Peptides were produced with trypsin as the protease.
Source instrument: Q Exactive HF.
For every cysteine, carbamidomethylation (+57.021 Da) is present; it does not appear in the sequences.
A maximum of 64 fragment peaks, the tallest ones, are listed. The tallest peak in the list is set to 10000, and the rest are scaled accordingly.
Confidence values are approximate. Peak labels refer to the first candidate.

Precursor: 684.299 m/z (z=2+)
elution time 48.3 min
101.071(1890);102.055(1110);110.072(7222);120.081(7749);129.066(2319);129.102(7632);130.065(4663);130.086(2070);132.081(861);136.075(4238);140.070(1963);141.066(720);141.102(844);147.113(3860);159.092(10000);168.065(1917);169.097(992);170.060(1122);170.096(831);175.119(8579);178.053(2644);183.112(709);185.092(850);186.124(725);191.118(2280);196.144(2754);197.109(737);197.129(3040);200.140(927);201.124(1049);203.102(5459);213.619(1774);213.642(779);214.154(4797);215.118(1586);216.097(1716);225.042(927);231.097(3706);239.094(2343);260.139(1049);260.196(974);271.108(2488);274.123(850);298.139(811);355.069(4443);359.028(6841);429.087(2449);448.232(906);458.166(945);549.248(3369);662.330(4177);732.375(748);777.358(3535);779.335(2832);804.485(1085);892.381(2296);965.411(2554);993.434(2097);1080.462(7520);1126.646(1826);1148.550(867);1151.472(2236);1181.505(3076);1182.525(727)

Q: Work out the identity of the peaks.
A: 159.092 immonium W; 175.119 y(1); 1080.462 y(9); 662.330 y(5); 777.358 y(6); 549.248 y(4); 1181.505 y(10); 892.381 y(7); 993.434 y(8); 260.139 a(2)

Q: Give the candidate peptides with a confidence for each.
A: WTSTDDICVDR
Posterior probability: 0.99